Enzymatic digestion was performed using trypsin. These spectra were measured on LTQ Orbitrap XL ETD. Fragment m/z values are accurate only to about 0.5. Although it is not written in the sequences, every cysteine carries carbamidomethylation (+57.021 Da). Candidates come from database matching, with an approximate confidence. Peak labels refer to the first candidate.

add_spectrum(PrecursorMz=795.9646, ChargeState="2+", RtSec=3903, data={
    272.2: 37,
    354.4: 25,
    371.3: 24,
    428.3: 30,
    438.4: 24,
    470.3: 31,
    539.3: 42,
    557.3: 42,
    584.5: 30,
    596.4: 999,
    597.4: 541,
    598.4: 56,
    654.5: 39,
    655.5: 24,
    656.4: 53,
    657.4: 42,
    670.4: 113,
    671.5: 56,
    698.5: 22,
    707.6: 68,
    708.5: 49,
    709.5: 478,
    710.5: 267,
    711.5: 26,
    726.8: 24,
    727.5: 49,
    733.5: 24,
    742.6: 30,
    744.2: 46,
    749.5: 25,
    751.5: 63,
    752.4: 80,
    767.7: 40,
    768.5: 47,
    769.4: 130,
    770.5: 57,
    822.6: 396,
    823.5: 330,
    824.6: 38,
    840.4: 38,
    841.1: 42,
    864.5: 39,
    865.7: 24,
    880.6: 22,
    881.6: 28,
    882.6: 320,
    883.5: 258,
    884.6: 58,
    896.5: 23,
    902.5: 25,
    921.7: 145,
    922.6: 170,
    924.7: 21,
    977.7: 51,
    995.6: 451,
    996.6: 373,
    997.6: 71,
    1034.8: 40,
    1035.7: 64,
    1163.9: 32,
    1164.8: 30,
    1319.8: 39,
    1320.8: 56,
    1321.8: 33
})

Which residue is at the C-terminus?
Arginine, i.e. R.

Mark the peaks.
ion	m/z
y3 +VPR	371.3
y6 +PAG	596.4
y7 +I	709.5
y8 +L	822.6
y9 +V	921.7
y10 +L	1034.8
b6	557.3
b7 +L	670.4
b8 +V	769.4
b9 +L	882.6
b10 +I	995.6
b14	1319.8
b6-H2O	539.3
b8-H2O	751.5
b8-NH3	752.4
b9-H2O	864.5
b10-H2O	977.7
b7 isotope	671.5
y7 isotope	710.5
b8 isotope	770.5
b9-H2O isotope	865.7

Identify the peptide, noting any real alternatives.
ALDGAELVLIPAGVPR (confidence 99%)

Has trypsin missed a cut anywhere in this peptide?
None present.

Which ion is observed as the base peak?
At m/z 596.4 the ion is y6, which denotes the last 6 residues (PAGVPR), charge 1+.

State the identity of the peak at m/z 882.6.
m/z 882.6, ion b9, the first 9 residues (ALDGAELVL), charge 1+.

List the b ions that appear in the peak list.
b6, b7, b8, b9, b10 and b14.